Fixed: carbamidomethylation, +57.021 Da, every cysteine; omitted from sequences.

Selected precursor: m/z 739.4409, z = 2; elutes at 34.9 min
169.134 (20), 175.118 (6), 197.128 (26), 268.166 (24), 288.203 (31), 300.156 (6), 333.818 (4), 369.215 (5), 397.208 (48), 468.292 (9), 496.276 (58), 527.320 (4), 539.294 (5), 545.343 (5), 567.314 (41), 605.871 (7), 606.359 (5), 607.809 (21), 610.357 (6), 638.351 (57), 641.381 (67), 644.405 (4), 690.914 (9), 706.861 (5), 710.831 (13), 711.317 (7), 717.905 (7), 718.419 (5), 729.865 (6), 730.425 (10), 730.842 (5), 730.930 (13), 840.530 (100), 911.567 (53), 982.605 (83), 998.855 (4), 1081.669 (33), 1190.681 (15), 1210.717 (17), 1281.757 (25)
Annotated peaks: {"175.12": "y1", "288.20": "y2", "545.34": "y4", "644.41": "y5", "840.53": "y7", "911.57": "y8", "982.61": "y9", "1081.67": "y10", "1210.72": "y11", "1281.76": "y12", "641.38": "y12²⁺", "690.91": "y13²⁺", "197.13": "b2", "268.17": "b3", "397.21": "b4", "496.28": "b5", "567.31": "b6", "638.35": "b7", "1190.68": "b12", "169.13": "a2", "369.22": "a4", "610.36": "a7", "730.93": "parent-NH3²⁺", "300.16": "int VAE"}
Peptide call: PVAEVAAPVVKELR
Confidence: 99%
Other contenders: none
PTMs: none
Calculated mass: 1476.8664 Da
Mass error: +0.6 ppm
Order not shown by the fragments: P8-V9, K11-E12

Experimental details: Experimental condition: run type: standard. Precursors were fragmented using HCD. The sample consists of synthetic peptides.